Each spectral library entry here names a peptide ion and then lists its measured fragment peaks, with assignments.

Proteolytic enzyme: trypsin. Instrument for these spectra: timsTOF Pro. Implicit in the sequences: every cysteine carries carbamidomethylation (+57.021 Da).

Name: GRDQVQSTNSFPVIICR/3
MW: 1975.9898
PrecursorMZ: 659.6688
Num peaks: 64
285.115 2
303.127 2 internal STN
310.211 2 internal PVI
328.137 2
329.158 3 b3
349.150 3 internal NSF
364.176 2
378.190 2
388.181 3
431.199 3 y3-NH3
440.139 2
448.226 4 y3
449.238 2
453.748 2
458.218 2
459.213 2
467.145 2
474.249 2
476.149 2
479.200 2
488.221 2
493.737 2 b9(2+)
528.290 9 a5
537.249 18 b10(2+)
546.536 2
556.283 6 b5
561.316 22 y4
571.219 3
577.542 2
587.777 3
592.671 2
615.559 3
620.560 2
630.324 2
642.231 2
650.912 2
656.344 5 a6
662.386 6
684.339 16 b6
694.235 2
702.348 2 y12-H2O(2+)
743.377 9 a7
753.363 3 b7-H2O
757.436 100 y6
757.445 10
761.323 2
771.375 20 b7
844.425 5 a8
854.409 2 b8-H2O
872.415 5 b8
889.446 3
904.508 8 y7
986.460 6 b9
991.537 2 y8
1028.474 2
1037.553 2
1045.497 2 a10
1045.524 2
1055.482 9 b10-H2O
1073.495 5 b10
1105.579 2 y9
1192.563 6 a11
1220.564 10 b11
1417.672 2
Certainty: 99%